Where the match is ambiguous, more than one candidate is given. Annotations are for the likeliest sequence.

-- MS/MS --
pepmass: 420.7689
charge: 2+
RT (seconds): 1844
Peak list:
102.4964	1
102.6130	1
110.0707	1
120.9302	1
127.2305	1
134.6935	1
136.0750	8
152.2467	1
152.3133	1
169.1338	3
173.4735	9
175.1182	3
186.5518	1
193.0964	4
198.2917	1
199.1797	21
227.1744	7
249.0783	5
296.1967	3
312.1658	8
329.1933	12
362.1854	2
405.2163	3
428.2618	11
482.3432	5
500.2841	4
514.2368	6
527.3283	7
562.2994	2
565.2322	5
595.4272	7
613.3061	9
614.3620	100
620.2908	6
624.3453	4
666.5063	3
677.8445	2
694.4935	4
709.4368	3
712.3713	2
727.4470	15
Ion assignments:
y1 +R 175.1182
y3 +PG 329.1933
y4 +V 428.2618
y5 +V 527.3283
y6 +S 614.3620
y7 +L 727.4470
b2 +IL 227.1744
y3-17 312.1658
y7-18 709.4368
b3-18 296.1967
a2 199.1797
Candidate: ILSVVPGR [0.99]
Mods: none
Formula: C38H69N11O10
Monoisotopic mass: 839.5229 Da
Mass error: +0.4 ppm
Intensity explained: 64%
Backbone bonds with an ion: 6 of 7
Taxon: Schizosaccharomyces japonicus

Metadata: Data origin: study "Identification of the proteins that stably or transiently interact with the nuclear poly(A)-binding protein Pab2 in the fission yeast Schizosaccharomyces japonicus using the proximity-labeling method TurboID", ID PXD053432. The material is from Schizosaccharomyces japonicus. Cells lysed in RIPA buffer; biotinylated proteins captured on streptavidin beads, trypsin-digested, desalted on SOLAµ plates; label-free nanoLC-MS/MS (Easy-nLC 1200, 60-min C18 gradient) on Orbitrap Fusion; MaxQuant search. Sample conditions: material: vegetative cells; genotype: parental strain (untagged); treatment: no bait (parental control); extract: streptavidin enrichment of biotinylated proteins. Proteolysis: trypsin. The instrument was Orbitrap Fusion, and the fragmentation method was HCD.